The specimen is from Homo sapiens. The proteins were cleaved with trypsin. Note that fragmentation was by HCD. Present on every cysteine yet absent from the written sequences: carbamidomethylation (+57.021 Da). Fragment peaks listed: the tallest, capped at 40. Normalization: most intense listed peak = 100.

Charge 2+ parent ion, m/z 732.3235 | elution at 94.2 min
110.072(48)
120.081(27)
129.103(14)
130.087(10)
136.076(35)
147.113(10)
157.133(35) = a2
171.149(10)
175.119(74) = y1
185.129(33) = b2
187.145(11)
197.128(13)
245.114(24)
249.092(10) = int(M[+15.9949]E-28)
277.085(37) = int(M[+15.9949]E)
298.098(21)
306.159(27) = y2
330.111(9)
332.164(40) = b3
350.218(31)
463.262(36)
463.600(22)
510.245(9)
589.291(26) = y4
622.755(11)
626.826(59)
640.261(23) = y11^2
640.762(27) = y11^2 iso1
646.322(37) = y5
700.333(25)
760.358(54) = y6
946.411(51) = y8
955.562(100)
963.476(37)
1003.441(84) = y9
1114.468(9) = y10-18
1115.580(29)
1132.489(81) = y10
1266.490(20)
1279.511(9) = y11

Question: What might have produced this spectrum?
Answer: ALM[+15.9949]EGGENGPWMR - 99%

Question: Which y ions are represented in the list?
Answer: y1, y2, y4, y5, y6, y8, y9, y10 and y11.